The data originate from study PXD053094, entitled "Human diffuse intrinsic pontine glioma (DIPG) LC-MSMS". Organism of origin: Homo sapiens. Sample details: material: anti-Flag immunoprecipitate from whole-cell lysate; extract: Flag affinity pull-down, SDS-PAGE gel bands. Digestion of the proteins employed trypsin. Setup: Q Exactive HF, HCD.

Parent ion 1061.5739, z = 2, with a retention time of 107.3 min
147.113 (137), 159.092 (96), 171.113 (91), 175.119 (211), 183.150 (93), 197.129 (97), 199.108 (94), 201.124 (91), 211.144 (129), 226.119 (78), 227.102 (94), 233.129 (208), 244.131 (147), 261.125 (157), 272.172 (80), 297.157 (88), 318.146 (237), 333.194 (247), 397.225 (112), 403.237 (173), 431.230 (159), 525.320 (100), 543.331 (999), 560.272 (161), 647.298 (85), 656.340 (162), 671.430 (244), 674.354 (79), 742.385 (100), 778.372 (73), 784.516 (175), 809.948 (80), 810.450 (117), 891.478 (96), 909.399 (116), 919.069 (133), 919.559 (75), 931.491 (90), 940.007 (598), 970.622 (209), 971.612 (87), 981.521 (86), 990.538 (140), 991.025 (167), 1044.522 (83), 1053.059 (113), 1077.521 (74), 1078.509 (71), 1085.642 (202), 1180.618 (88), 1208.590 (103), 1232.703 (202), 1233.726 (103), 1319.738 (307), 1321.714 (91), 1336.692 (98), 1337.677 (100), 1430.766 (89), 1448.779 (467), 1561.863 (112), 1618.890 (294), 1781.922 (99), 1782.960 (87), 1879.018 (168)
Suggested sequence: AATPYGIESFDSVLKPLWK
Estimated confidence: secure
Mods: none | Formula: C101H152N22O28 | Explained intensity: 74% | Residues the ladder does not order: S12-V13, P16-L17
Fragment ions: 147.113: y1, 159.092: imm. W, 171.113: GI internal, 183.150: PL-CO internal, 199.108: TP internal, 211.144: PL internal, 226.119: b3-H2O, 233.129: PY-CO internal, 244.131: b3, 261.125: PY internal, 318.146: PYG internal, 333.194: y2, 397.225: PLW internal, 431.230: PYGI internal, 525.320: y4-H2O, 543.331: y4, 560.272: PYGIE internal, 656.340: b7-H2O, 671.430: y5, 674.354: b7, 784.516: y6, 809.948: y14 2+, 810.450: y14 2+ iso1, 891.478: y15 2+, 931.491: y16-NH3 2+, 940.007: y16 2+, 970.622: y8, 981.521: y17-H2O 2+, 990.538: y17 2+, 1053.059: p-NH3 2+, 1085.642: y9, 1232.703: y10, 1319.738: y11, 1430.766: y12-H2O, 1448.779: y12, 1561.863: y13, 1618.890: y14, 1781.922: y15, 1879.018: y16